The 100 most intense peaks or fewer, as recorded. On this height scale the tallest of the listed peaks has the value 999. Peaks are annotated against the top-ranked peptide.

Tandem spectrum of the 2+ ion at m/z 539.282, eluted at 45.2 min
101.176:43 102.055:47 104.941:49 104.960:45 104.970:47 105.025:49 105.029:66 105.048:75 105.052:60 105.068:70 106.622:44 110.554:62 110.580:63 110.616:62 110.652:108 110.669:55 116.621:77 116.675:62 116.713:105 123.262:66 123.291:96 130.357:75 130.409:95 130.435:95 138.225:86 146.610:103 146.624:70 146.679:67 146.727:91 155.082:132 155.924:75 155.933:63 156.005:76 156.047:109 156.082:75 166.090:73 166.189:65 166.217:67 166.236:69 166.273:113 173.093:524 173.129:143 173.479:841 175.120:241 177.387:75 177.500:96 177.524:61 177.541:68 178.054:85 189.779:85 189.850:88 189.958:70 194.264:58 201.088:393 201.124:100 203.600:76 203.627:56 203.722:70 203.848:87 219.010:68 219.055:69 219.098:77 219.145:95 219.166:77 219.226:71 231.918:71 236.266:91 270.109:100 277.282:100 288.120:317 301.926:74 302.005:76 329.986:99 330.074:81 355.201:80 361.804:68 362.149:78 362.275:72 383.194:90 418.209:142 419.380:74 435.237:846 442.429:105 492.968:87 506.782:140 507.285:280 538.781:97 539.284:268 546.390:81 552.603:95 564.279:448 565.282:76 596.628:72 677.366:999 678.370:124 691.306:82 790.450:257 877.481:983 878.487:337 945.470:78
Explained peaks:
- 102.06: E immonium
- 173.09: a(2)
- 173.13: internal SL-CO
- 175.12: y(1)
- 201.09: b(2)
- 201.12: internal SL
- 270.11: b(3)-H2O
- 288.12: b(3)
- 383.19: b(4)-H2O
- 418.21: y(3)-NH3
- 435.24: y(3)
- 539.28: prec++
- 564.28: y(4)
- 565.28: y(4) iso1
- 677.37: y(5)
- 678.37: y(5) iso1
- 790.45: y(6)
- 877.48: y(7)
- 878.49: y(7) iso1
Call: AESLLEPYR
Reliability: 99%
Mods: none
Chemical formula: C48H76N12O16
Theoretical neutral mass: 1076.5502 Da
Cleavages seen: 6 of 8
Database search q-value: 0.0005
Protein's organism: Nitratidesulfovibrio vulgaris
Stretches of unproven order: A1-E2, P7-Y8

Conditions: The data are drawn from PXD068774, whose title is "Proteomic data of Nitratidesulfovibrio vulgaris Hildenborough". The sample under study is from Nitratidesulfovibrio vulgaris str. Hildenborough. Sample details: strain: Hildenborough DSM 644; material: whole cell pellet; treatment: no sulfamethoxazole; dose: 0 µM; medium: hydrogen, acetate, sulfate; time: day 31, late stationary phase; extract: tryptic digest of crude extract. The digestion used trypsin. For these measurements the instrument was Orbitrap Fusion and fragmentation was done by HCD.